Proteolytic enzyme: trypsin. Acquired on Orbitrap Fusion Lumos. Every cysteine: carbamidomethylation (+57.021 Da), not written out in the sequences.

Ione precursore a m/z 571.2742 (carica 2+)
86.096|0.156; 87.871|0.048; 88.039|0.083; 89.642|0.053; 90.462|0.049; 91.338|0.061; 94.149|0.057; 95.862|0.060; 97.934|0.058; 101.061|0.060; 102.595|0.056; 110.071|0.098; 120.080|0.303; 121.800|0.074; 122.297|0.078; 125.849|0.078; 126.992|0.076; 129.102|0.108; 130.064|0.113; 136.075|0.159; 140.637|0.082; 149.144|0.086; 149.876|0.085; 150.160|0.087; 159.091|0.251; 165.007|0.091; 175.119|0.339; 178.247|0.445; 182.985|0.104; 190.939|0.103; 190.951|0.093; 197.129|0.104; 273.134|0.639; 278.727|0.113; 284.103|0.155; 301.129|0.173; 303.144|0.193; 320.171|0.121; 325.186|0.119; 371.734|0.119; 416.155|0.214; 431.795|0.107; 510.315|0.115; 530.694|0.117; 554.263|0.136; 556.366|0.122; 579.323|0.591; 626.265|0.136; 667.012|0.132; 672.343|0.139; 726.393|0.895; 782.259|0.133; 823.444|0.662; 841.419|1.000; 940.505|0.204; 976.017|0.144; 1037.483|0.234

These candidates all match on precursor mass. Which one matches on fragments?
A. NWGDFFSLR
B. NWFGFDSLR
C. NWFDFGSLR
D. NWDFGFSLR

D: NWDFGFSLR. Matches among the b and y ions: 3 for A, 3 for B, 4 for C and 6 for D.

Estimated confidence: confident
Assigned peaks: 175.119 is y_1, 579.323 is y_5, 726.393 is y_6, 841.419 is y_7, 301.129 is b_2, 416.155 is b_3, 284.103 is b_2-NH3, 273.134 is a_2, 86.096 is immonium L/I, 88.039 is immonium D, 120.080 is immonium F, 159.091 is immonium W